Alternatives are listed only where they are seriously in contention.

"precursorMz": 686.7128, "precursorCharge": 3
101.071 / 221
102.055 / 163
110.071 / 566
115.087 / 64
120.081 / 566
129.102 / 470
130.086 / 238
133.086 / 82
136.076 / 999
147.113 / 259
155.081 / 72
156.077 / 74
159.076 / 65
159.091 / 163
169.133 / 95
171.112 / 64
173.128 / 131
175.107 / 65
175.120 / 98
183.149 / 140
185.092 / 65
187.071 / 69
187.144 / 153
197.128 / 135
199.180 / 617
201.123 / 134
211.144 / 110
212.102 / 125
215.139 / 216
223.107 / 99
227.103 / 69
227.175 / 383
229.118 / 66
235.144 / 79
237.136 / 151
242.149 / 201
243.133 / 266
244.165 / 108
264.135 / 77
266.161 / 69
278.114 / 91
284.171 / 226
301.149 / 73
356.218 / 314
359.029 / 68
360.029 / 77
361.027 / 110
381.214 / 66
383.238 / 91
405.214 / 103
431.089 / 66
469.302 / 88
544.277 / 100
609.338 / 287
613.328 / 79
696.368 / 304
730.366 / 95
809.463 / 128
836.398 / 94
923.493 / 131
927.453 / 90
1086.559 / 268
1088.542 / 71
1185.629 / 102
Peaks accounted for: y1 = 147.11 | y2 = 284.17 | y3 = 383.24 | y5 = 609.34 | y6 = 696.37 | y8 = 923.49 | y9 = 1086.56 | y10 = 1185.63 | b2 = 227.18 | b3 = 356.22 | b4 = 469.30 | y1-H2O = 129.10 | y1-NH3 = 130.09 | y2-H2O = 266.16 | y12-NH3(2+) = 730.37 | a2 = 199.18 | IS-CO internal = 173.13 | SP internal = 185.09 | IS internal = 201.12 | LE-CO internal = 215.14 | PE internal = 227.10 | EV internal = 229.12 | VH internal = 237.14 | LQ internal = 242.15 | LE internal = 243.13 | YN internal = 278.11 | LQY internal = 405.21 | Q immonium = 101.07 | E immonium = 102.06 | H immonium = 110.07 | Y immonium = 136.08
Sequences that fit:
#1 ILEILQYVYNISPEVHK 0.99
Error: -1.5 ppm
Bonds covered: 11 of 16
Protein's organism: Drosophila melanogaster
Precursor neutral mass: 2057.117 Da
Order not shown by the fragments: L5-Y7, N10-I11, P13-E14

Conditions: Sample: Drosophila melanogaster. The sample was digested using trypsin. Spectra were acquired by HCD fragmentation; the instrument was Q Exactive.